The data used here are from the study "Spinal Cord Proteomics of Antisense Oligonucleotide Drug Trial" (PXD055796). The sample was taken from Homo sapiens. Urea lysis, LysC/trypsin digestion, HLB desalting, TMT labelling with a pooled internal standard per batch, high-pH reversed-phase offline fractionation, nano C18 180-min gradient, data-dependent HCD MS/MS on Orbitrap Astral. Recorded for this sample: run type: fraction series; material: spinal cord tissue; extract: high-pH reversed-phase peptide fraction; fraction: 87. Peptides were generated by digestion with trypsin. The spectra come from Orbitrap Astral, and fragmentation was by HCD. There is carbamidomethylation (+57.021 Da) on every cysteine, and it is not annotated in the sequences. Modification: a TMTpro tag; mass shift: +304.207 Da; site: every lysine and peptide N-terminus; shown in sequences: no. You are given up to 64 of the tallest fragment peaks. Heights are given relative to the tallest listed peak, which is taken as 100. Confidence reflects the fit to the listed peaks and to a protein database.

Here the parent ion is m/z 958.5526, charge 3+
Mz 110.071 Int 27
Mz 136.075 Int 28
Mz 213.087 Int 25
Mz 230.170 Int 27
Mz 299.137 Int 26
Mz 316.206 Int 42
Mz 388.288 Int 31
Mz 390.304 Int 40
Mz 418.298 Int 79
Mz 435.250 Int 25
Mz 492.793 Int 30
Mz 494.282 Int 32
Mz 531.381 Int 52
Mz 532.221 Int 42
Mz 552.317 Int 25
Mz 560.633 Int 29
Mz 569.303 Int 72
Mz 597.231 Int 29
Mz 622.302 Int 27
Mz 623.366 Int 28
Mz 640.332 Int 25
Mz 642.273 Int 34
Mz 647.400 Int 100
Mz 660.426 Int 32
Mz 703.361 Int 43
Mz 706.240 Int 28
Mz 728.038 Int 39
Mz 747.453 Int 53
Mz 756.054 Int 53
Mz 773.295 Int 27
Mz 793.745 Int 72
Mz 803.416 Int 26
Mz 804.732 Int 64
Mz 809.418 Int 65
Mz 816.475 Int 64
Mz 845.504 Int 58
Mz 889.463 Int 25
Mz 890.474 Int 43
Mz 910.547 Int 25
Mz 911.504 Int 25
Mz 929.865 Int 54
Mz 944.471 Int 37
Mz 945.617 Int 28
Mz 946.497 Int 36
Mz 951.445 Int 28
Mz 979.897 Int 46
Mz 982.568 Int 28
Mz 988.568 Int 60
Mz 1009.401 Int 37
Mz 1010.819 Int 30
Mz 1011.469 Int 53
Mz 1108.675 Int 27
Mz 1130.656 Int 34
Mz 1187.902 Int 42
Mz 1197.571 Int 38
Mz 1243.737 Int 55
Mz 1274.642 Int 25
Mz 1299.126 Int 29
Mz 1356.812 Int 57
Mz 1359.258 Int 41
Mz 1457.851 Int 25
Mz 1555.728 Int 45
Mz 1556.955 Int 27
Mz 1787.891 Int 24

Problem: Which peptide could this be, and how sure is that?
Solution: ILESSPGVTEVTIIEKPPAER
Confidence in the match: 99%

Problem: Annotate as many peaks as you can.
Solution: a1 390.304 | b1 418.298 | y6-NH3²⁺ 492.793 | b2 531.381 | y5 569.303 | b3 660.426 | b4 747.453 | b5-H2O 816.475 | b7 988.568 | y7 1130.656 | y8 1243.737 | y9 1356.812 | y10 1457.851 | y11 1556.955